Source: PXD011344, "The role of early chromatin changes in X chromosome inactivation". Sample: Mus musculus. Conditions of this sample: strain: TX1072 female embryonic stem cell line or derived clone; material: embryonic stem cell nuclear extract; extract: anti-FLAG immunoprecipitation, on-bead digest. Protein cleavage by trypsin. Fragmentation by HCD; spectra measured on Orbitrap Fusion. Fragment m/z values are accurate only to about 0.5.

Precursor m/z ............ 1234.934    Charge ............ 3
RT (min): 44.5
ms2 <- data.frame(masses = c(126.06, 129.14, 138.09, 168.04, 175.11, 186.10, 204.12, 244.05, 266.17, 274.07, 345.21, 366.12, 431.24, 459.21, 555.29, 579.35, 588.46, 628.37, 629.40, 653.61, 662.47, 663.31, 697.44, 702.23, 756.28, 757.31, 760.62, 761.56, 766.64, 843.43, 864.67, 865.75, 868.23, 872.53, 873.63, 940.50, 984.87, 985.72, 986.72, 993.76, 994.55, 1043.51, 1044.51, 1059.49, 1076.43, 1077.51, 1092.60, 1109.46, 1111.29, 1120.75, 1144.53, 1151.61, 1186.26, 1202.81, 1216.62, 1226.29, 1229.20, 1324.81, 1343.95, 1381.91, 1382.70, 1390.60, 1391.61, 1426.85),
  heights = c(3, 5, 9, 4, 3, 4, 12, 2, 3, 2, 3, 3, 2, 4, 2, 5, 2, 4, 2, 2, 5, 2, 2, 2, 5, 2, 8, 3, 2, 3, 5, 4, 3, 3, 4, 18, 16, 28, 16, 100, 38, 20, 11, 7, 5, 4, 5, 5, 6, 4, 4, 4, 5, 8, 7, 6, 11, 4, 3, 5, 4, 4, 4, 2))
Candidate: YSAHPLSSHQ(+0.98)SQPVPESTSAEGEELLPSQPSVTPK
Confidence: 0.45
Next best: YSAHPLSSHQSQPVPESTSAEGEELLPSQPSVTPK picked at isotope +1 (confidence 0.20); none of these (confidence 0.35)
Deamidation and a 13C precursor both add about 1 Da.
Fragment annotation, assuming the first:
y2: 244.05
y3: 345.21
y5++: 266.17
y6: 628.37
y9: 940.50
y20++: 1043.51
b4: 459.21
b10: 1109.46
y1-H2O: 129.14
b22+++ or b14++: 760.62
precursor-H2O+++: 1229.20